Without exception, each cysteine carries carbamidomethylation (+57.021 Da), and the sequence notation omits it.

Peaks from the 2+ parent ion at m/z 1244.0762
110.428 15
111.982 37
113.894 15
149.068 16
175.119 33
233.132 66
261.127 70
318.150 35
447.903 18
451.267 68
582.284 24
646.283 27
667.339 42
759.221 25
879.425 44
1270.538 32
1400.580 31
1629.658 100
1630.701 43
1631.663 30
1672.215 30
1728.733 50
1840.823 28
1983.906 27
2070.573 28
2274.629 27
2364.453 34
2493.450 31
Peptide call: M[Oxidation]IGAEGAIVTEEGYGNPDTDYIR [fairly high, 90%]
Modified residues: oxidation on M1 | Elemental formula: C106H163N27O40S | Error: +4.3 ppm | Bonds covered: 7 of 22 | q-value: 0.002 | Neutral mass: 2486.138 Da | Order taken from the database: M1-I2, A4-A7, I8-N16, P17-D18, T19-D20, Y21-I22
Matched peaks: y1 (175.119) | y3 (451.267) | y5 (667.339) | y7 (879.425) | b2 (261.127) | b3 (318.150) | b7 (646.283) | a2 (233.132)

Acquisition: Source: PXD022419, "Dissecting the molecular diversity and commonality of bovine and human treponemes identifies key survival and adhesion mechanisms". Proteins were subjected to digestion with trypsin. Which instrument? Q Exactive.